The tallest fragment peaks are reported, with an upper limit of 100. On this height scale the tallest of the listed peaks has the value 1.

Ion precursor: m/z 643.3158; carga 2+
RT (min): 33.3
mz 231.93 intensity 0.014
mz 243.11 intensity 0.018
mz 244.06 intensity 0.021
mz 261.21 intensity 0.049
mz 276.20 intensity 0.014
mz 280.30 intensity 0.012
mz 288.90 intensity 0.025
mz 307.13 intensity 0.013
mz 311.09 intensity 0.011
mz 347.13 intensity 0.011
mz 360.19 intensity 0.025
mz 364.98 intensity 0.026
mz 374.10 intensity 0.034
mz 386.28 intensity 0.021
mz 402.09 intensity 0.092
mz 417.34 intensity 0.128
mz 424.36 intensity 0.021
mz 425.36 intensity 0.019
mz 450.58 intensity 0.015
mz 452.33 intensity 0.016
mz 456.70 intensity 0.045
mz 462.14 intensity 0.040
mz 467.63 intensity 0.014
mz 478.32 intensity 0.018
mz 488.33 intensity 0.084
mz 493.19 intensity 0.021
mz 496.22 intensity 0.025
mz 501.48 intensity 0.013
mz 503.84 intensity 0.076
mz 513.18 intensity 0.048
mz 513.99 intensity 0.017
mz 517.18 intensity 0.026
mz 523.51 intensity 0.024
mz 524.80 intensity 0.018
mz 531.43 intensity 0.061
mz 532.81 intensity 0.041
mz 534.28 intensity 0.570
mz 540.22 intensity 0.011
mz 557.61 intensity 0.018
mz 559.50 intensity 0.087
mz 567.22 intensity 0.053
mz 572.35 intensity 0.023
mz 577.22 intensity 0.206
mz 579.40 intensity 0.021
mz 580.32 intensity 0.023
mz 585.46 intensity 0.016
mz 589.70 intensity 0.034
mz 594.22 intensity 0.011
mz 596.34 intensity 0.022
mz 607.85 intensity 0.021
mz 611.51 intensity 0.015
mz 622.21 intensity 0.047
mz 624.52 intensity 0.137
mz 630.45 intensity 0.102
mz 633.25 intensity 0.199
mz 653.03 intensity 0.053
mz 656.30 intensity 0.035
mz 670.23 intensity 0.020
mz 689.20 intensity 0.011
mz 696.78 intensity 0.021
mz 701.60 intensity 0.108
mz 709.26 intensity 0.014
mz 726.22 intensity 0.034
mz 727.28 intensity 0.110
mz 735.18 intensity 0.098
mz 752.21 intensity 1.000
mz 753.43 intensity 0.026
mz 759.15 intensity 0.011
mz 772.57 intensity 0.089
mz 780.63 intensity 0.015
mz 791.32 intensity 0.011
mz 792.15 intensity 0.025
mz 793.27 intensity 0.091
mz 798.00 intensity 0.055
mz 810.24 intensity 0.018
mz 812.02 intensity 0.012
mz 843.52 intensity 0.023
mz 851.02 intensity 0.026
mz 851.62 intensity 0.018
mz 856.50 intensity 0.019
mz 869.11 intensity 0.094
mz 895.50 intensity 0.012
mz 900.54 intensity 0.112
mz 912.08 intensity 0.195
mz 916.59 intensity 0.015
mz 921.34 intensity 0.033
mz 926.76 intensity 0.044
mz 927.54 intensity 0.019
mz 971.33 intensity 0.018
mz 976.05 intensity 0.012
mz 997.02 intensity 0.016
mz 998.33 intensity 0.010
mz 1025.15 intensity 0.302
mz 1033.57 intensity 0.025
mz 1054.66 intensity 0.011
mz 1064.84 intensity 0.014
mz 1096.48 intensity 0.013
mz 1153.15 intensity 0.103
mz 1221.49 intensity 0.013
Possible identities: {"GEGAAGAAAAAAGAGGR": "99%"}
Chemical formula: C50H84N20O20
Mass error: -0.0 ppm
Protein match: Major ampullate spidroin 3C variant 1 (MaSp3C1, A0A8X6USJ2)
Precursor neutral mass: 1284.617 Da
Residues whose order the peaks leave open: G1-G3, A14-R17
Annotation: 360.19 = y4 | 417.34 = y5 | 488.33 = y6 | 559.50 = y7 | 630.45 = y8 | 701.60 = y9 | 772.57 = y10 | 843.52 = y11 | 900.54 = y12 | 244.06 = b3 | 386.28 = b5 | 656.30 = b9 | 727.28 = b10 | 496.22 = b7-H2O | 567.22 = b8-H2O

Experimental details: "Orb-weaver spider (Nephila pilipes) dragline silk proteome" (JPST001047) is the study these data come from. Taxon: Nephila pilipes. Sample details: material: dragline silk. Digestion enzyme: trypsin. Spectra were acquired on LTQ Orbitrap. Fragments were measured at unit resolution, so match them within 0.5 m/z.